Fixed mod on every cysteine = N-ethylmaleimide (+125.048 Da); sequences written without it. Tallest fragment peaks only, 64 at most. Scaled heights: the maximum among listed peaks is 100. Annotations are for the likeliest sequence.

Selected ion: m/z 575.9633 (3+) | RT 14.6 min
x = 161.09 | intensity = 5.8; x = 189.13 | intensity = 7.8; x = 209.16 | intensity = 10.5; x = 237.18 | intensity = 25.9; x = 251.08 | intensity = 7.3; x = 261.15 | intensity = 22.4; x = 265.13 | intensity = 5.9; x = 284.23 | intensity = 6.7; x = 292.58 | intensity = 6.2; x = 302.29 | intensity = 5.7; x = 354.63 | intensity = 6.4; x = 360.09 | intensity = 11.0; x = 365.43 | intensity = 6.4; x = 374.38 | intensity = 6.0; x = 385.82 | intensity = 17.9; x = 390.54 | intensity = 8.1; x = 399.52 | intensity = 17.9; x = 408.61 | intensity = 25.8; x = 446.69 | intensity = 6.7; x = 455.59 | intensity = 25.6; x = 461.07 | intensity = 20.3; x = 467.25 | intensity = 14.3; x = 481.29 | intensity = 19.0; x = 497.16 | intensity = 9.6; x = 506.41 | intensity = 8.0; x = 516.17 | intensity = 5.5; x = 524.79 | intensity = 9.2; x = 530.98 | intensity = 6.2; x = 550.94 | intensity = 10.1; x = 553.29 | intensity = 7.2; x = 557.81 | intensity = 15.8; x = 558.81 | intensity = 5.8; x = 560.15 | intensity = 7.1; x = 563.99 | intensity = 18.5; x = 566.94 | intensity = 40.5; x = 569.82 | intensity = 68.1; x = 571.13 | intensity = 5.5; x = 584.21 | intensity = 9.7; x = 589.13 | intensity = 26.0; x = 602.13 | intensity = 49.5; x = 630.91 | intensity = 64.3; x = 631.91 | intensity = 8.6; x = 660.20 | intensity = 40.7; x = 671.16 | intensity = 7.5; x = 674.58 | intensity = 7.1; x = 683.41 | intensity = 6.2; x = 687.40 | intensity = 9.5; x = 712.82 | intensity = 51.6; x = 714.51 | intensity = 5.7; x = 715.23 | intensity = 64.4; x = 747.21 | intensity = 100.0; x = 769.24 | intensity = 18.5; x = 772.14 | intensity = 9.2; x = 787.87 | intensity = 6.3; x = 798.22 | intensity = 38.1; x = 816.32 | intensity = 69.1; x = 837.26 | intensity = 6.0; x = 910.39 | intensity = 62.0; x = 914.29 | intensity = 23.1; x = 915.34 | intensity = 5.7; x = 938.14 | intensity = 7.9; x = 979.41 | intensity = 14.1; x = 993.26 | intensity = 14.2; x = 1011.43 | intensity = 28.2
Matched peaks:
261.15,y3
360.09,y4
461.07,y5
589.13,y6
660.20,y7
747.21,y8
374.38,y8++
910.39,y9
455.59,y9++
1011.43,y10
506.41,y10++
251.08,b4++
602.13,b5
715.23,b6
816.32,b7
408.61,b7++
979.41,b8
571.13,y6-H2O
446.69,y9-H2O++
497.16,y10-H2O++
584.21,b5-H2O
798.22,b7-H2O
481.29,b8-H2O++
524.79,b9-H2O++
560.15,b10-H2O++
Possible sequences:
#1 RQSETLTYSAQTVGGK (prob. 99%)
Precursor mass error: -0.7 ppm
Bond coverage: 10 of 15
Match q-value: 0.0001
Precursor neutral mass: 1724.868 Da

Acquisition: The digesting enzyme was trypsin. How were the spectra acquired? On Orbitrap Fusion Lumos, using HCD. Fragment tolerance: 0.5 m/z.